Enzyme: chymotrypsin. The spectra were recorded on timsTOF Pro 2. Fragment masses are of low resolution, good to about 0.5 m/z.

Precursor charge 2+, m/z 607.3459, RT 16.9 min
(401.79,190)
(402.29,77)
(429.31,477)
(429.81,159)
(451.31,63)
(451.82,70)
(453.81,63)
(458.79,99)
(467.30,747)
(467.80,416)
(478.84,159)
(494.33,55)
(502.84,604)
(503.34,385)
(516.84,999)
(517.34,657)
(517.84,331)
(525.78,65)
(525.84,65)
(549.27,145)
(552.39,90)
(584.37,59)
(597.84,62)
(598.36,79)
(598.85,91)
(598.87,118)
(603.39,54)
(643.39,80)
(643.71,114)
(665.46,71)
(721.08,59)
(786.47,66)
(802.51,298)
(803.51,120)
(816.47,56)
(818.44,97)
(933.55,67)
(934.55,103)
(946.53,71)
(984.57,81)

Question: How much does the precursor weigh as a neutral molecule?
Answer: Take the m/z, subtract 1.00728, multiply what remains by 2, and you get 1212.677 Da.

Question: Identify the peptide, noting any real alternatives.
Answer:
#1 GPIKRIHMVY (0.99)

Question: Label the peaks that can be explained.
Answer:
549.27: y4
818.44: y6 +RI
946.53: y7 +K
552.39: b5
665.46: b6 +I
802.51: b7 +H
401.79: b7++
933.55: b8 +M
467.30: b8++
516.84: b9++ +V
598.36: precursor-H2O++
803.51: b7 13C

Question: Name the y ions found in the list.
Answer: y4, y6 and y7.

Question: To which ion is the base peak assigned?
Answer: mz=516.84; ion=b9++; description=the first 9 residues (GPIKRIHMV), charge 2+

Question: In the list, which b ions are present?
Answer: b5, b6, b7, b8 and b9.